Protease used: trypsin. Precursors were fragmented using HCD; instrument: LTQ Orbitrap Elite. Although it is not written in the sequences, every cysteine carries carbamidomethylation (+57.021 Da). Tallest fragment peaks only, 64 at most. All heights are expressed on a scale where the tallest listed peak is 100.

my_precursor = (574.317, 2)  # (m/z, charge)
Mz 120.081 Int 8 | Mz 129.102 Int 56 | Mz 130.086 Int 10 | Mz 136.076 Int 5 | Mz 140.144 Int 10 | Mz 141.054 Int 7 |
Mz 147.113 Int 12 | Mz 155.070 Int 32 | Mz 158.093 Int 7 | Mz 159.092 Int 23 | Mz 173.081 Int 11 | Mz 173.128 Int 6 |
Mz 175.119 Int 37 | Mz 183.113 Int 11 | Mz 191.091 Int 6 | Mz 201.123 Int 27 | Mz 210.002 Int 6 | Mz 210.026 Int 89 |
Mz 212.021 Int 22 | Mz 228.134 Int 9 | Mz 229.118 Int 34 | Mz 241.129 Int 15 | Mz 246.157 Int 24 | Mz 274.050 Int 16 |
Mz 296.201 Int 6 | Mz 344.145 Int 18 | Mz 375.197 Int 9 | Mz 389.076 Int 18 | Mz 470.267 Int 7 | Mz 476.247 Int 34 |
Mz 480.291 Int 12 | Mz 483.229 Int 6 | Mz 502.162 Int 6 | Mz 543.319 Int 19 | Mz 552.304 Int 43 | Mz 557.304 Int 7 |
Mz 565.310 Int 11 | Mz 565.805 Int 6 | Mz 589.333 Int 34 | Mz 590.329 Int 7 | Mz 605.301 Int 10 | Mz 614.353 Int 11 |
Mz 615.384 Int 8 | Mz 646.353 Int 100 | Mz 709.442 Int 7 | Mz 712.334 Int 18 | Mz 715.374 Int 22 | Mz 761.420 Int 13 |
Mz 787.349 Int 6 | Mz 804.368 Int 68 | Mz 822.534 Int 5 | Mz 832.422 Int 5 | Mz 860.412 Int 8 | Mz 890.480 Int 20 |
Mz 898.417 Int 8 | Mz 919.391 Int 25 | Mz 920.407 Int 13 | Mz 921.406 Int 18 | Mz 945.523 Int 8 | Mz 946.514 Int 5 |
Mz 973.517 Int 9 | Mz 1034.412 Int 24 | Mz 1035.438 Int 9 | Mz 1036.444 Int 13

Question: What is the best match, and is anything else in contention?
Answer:
#1 TREFAPGTLR (firm, 99%)

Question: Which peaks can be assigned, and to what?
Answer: imm(F) (120.08) | y1-NH3 (158.09) | y1 (175.12) | b2-NH3 (241.13) | y5 (543.32) | precursor-H2O++ (565.31) | precursor-NH3++ (565.81) | b5 (605.30) | y6 (614.35) | y7 (761.42) | a8 (832.42) | b8 (860.41) | y8 (890.48) | b9 (973.52)

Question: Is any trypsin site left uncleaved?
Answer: 1 left uncut: after R2.

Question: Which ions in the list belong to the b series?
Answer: b5, b8 and b9.

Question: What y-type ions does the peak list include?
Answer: y1, y5, y6, y7 and y8.